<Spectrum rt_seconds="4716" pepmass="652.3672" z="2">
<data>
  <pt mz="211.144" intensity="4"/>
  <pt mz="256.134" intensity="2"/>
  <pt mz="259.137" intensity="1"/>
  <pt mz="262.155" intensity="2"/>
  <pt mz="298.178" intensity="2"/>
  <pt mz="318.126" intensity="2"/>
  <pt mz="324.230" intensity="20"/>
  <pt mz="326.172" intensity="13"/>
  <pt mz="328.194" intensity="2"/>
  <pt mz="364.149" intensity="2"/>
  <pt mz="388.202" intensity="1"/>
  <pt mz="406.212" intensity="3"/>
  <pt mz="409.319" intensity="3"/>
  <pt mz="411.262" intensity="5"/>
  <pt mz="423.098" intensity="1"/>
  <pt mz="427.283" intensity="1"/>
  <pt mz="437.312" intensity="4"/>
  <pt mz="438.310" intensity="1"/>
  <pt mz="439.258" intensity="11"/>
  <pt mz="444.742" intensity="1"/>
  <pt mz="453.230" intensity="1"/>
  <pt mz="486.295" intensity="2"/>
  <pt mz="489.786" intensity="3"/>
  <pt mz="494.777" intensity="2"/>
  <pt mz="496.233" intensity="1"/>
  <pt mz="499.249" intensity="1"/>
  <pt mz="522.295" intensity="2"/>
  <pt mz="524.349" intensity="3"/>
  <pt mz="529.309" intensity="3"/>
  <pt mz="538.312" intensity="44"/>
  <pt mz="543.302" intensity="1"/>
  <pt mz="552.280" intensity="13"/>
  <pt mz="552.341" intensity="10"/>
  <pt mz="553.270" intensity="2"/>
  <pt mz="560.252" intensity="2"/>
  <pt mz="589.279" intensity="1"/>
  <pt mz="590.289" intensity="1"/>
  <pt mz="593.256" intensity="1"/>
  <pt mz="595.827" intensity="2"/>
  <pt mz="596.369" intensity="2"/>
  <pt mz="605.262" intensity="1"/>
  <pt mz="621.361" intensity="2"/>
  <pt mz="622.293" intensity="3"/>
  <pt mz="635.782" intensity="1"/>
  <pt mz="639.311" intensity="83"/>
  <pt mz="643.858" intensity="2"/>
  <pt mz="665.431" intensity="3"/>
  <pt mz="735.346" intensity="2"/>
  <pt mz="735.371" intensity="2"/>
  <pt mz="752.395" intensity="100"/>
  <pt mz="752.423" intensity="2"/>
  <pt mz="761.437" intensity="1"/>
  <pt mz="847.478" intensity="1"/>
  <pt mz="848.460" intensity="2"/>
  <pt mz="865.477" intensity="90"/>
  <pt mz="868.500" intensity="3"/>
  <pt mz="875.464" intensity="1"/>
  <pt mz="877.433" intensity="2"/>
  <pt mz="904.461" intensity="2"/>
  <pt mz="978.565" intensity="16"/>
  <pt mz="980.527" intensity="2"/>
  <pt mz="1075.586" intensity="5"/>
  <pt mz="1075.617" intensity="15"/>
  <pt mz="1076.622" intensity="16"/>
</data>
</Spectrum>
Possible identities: {"LDPLLISEFTR": 0.50, "LDPILISEFTR": 0.50}
The I/L forms fit the peaks equally well.
Identified fragments, taking the likeliest candidate: 552.280 = y4, 639.311 = y5, 752.395 = y6, 865.477 = y7, 978.565 = y8, 489.786 = y8++, 1075.617 = y9, 538.312 = y9++, 595.827 = y10++, 326.172 = b3, 439.258 = b4, 552.341 = b5, 665.431 = b6, 406.212 = y3-NH3, 735.371 = y6-NH3, 847.478 = y7-H2O, 848.460 = y7-NH3, 529.309 = y9-H2O++, 298.178 = a3, 411.262 = a4, 524.349 = a5, 643.858 = precursor-NH3++, 211.144 = internal-PL, 324.230 = internal-PLL, 364.149 = internal-SEF, 437.312 = internal-PLLI, 1076.622 = y9 iso1

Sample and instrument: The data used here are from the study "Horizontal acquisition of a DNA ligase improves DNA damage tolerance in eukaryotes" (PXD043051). Species of origin: Adineta vaga. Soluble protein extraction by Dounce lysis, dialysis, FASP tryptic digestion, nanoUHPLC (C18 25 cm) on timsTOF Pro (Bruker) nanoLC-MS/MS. Recorded for this sample: material: whole animal soluble protein extract. Proteins were digested with trypsin. For these measurements the instrument was timsTOF Pro.